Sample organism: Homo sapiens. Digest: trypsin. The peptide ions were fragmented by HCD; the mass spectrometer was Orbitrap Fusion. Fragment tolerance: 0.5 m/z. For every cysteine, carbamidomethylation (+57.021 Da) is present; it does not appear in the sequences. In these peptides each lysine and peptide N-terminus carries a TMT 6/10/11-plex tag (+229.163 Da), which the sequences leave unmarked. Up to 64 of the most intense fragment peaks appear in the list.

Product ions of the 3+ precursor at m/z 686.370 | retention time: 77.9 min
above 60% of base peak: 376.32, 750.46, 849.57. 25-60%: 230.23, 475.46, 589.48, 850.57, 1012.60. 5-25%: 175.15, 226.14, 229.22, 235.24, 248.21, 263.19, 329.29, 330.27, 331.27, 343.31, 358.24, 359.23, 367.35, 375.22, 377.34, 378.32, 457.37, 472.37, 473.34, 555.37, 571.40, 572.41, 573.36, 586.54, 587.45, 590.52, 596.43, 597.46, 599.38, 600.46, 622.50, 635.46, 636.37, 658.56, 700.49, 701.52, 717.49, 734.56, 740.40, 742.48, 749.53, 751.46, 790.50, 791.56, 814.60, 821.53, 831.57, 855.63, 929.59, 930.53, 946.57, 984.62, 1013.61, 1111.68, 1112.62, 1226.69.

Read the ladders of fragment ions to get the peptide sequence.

From precursor m/z 686.370 and charge 3+, the neutral mass comes to 2056.088 Da.

y series, C-terminal residue first, counted from water plus a proton (19.018):
y1 376.32: +357.30 = K(+229.16)
y2 475.46: +99.14 = V
y3 589.48: +114.02 = N
y4 717.49: +128.01 = Q
y5 831.57: +114.08 = N
y6 946.57: +115.00 = D
Difference between MH+ and the last y ion: 1110.53 = an open gap

Beginning at a proton (1.007), read the b ions from the N-terminus:
b2 472.37: +471.36 = maybe E + L/I, or N + Q, after taking off the terminal +229.16; order not shown
b3 635.46: +163.09 = Y
b4 750.46: +115.00 = D
b5 849.57: +99.11 = V
b6 1012.60: +163.03 = Y
b7 1111.68: +99.08 = V
b8 1226.69: +115.01 = D

Reading, N- to C-terminus: <gap 471.36>YDVYVDNQNVK (unresolved stretches are given as masses).

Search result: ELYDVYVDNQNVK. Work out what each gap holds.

The gap of 471.36 is [TMT6plex]-EL, calculated 471.290.
The peptide's calculated mass is 2056.088 Da.

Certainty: 0.99
Matched peaks: 376.32 is y1, 377.34 is y1 13C, 457.37 is y2-H2O, 472.37 is b2, 475.46 is y2, 571.40 is y3-H2O, 572.41 is y3-NH3, 589.48 is y3, 590.52 is y3 13C, 635.46 is b3, 636.37 is b3 13C, 700.49 is y4-NH3, 717.49 is y4, 750.46 is b4, 751.46 is b4 13C, 814.60 is y5-NH3, 821.53 is a5, 831.57 is y5, 849.57 is b5, 850.57 is b5 13C, 929.59 is y6-NH3, 930.53 is y6-NH3 13C, 946.57 is y6, 1012.60 is b6, 1013.61 is b6 13C, 1111.68 is b7, 1112.62 is b7 13C, 1226.69 is b8